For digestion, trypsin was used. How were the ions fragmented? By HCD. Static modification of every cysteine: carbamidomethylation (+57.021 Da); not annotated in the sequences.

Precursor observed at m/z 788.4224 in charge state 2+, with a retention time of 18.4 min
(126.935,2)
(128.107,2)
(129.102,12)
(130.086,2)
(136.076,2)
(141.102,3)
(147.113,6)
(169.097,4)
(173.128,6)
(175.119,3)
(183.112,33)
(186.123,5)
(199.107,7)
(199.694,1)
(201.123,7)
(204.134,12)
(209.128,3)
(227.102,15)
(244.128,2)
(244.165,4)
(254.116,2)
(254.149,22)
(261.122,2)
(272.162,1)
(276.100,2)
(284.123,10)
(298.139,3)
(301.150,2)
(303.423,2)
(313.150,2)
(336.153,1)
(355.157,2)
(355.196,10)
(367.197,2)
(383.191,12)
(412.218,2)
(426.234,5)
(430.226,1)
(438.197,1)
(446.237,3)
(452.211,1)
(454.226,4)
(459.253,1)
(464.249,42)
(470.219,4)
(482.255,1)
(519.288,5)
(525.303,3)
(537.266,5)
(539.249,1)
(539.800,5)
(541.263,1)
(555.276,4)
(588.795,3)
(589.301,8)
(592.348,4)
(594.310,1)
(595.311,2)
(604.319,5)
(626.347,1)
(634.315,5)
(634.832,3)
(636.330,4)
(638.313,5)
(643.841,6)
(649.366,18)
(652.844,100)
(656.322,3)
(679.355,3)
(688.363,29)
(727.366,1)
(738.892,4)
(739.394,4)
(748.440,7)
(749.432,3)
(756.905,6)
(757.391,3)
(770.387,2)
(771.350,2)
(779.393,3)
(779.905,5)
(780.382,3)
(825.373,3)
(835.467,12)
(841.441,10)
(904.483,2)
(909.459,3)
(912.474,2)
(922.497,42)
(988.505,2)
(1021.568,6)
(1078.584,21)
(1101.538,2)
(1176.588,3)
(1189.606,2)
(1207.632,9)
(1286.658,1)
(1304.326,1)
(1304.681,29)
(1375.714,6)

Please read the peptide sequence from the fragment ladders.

The precursor is at m/z 788.4224, its charge is 2+, and its neutral mass is 1574.830 Da.

y ladder from the C-terminus, baseline water + proton = 19.018:
y1 147.113: +128.095 = K
y2 204.134: +57.021 = G
y3 367.197: +163.063 = Y
y4 464.249: +97.052 = P
y5 592.348: +128.099 = K
y6 649.366: +57.018 = G
y7 748.440: +99.074 = V
y8 835.467: +87.027 = S
y9 922.497: +87.030 = S
y10 1021.568: +99.071 = V
y11 1078.584: +57.016 = G
y12 1207.632: +129.048 = E
y13 1304.681: +97.049 = P
y14 1375.714: +71.033 = A
Taking the last y ion from MH+ leaves 200.12 = tentatively L/I + S, or T + V, order unknown

With a proton (1.007) as the starting point, the b ladder from the N-terminus reads:
b2 201.123: +200.116 = tentatively L/I + S, or T + V, order unknown
b3 272.162: +71.039 = A
b? 555.276: +283.114 = tentatively P + W, order unknown

These singly charged ions give only part of the sequence: (200.116 Da)APEGVSSVGKPYGK.

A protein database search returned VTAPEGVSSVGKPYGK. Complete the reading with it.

200.116: VT, 200.116 by calculation
Peptide mass: 1574.830 Da (calculated).

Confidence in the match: high, 99%
Annotated peaks: {"652.844": "y13++", "464.249": "y4", "922.497": "y9", "183.112": "b2-H2O", "688.363": "y14++", "1304.681": "y13", "254.149": "b3-H2O", "1078.584": "y11", "649.366": "y6", "227.102": "int PE", "835.467": "y8", "383.191": "int PEGV", "204.134": "y2", "129.102": "y1-H2O", "284.123": "int PEG", "1207.632": "y12", "199.107": "int PE-CO", "201.123": "b2", "748.440": "y7", "1021.568": "y10", "1375.714": "y14", "643.841": "y13-H2O++", "173.128": "a2", "147.113": "y1", "186.123": "y2-H2O", "539.800": "y11++", "779.905": "p-NH3++", "604.319": "y12++", "537.266": "b6-H2O", "636.330": "b7-H2O", "739.394": "y15++ isotope", "244.165": "a3", "592.348": "y5", "169.097": "int AP", "738.892": "y15++", "555.276": "b6", "679.355": "y14-H2O++", "446.237": "y4-H2O", "298.139": "int APE", "141.102": "int AP-CO", "909.459": "b10-H2O", "261.122": "int PY", "244.128": "int GVS", "367.197": "y3", "904.483": "y9-H2O", "595.311": "y12-H2O++", "136.076": "imm Y", "130.086": "y1-NH3", "272.162": "b3"}